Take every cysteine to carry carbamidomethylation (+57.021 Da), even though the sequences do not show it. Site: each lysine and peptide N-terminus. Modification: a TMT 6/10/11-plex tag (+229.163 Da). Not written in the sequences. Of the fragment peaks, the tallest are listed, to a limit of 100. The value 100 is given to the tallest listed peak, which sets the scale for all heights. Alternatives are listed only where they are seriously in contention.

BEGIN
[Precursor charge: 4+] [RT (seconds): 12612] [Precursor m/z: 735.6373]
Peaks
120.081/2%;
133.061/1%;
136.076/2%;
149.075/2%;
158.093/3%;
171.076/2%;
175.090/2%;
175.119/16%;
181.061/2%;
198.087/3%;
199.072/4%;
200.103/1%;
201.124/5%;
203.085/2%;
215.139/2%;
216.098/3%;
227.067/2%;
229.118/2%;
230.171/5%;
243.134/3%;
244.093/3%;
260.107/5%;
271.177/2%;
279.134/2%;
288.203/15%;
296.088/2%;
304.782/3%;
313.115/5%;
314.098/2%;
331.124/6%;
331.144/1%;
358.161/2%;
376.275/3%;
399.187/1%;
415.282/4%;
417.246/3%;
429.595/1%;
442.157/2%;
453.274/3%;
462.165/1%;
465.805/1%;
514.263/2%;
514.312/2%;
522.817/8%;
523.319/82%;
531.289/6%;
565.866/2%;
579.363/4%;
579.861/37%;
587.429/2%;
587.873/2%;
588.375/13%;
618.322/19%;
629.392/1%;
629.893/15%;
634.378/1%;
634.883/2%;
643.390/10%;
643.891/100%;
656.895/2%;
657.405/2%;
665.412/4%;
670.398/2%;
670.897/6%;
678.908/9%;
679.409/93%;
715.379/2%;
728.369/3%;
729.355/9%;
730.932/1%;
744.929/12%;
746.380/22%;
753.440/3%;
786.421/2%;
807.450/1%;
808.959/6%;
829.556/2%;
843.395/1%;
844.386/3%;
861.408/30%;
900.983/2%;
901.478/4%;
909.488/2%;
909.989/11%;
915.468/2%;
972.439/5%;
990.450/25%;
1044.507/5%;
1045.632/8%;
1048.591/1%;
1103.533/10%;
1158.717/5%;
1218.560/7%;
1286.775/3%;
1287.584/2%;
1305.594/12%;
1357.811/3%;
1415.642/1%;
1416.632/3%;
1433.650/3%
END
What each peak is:
- 175.119: y(1) +R
- 288.203: y(2) +L
- 417.246: y(3) +E
- 531.289: y(4) +N
- 618.322: y(5) +S
- 746.380: y(6) +Q
- 861.408: y(7) +D
- 990.450: y(8) +E
- 1103.533: y(9) +L
- 1218.560: y(10) +D
- 1305.594: y(11) +S
- 1433.650: y(12) +Q
- 587.429: b(1) +K
- 829.556: b(3) +LE
- 415.282: b(3)++
- 465.805: b(4)++ +T
- 1045.632: b(5) +D
- 523.319: b(5)++
- 1158.717: b(6) +I
- 579.861: b(6)++
- 1286.775: b(7) +Q
- 643.891: b(7)++
- 1357.811: b(8) +A
- 679.409: b(8)++
- 158.093: y(1)-NH3
- 271.177: y(2)-NH3
- 514.263: y(4)-NH3
- 728.369: y(6)-H2O
- 729.355: y(6)-NH3
- 843.395: y(7)-H2O
- 844.386: y(7)-NH3
- 972.439: y(8)-H2O
- 1287.584: y(11)-H2O
- 1415.642: y(12)-H2O
- 1416.632: y(12)-NH3
- 514.312: b(5)-H2O++
- 634.883: b(7)-H2O++
- 670.398: b(8)-H2O++
- 670.897: b(8)-NH3++
- 198.087: QS-H2O internal
- 200.103: QA internal
- 201.124: DI-CO internal
- 215.139: LE-CO internal
- 216.098: QS internal
- 229.118: DI internal
- 243.134: LE internal
- 244.093: DQ internal
- 313.115: QSD-H2O internal
- 331.124: QSD internal
- 358.161: DLE internal
- 230.171: tag ion
What it could be: {"KLETDIQAM[Oxidation]QSDLEDQSNELR at M+2": "90%"}
Mods: oxidation on M9
Formula: C116[13C]8H207N31[15N]2O46S
Protein match: Myosin (A0A023PPQ5)
Location: 1729-1749

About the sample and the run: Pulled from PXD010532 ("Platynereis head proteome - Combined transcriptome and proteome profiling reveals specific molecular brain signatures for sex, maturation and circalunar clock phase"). Taxon: Platynereis dumerilii. Sample conditions: material: head; time: immature; mixed in run: new moon and free-running full moon, immature heads. The protease used was trypsin. Acquisition: HCD on Q Exactive.